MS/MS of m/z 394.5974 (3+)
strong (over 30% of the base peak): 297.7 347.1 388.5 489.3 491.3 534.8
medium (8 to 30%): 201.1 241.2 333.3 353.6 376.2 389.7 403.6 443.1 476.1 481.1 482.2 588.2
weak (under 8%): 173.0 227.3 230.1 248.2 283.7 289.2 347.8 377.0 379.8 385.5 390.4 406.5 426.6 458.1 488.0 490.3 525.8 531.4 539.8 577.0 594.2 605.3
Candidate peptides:
  [+229.1629]-GGHLVLK[+229.1629] (prob. 0.80)
  anything else (prob. 0.20)
Neutral mass: 1180.770 Da
Annotated peaks:
241.2	b3++
297.7	b4++
347.1	b5++
376.2	y1
377.0	y1 isotope
388.5	parent-H2O+++
403.6	b6++
481.1	b3
489.3	y2
490.3	y2 isotope
594.2	b4

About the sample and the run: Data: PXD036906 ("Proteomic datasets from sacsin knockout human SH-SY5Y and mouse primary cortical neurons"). The analysed material came from Mus musculus. Lysates acetone precipitated, reduced, alkylated, trypsin digested, TMT labelled and mixed, high pH reversed-phase fractionated into 24 concatenated fractions; nanoLC C18 on Orbitrap Fusion Lumos in SPS-MS3 mode. Digestion protease: trypsin. Fragmentation was carried out by CID. Fragment m/z values are accurate only to about 0.5.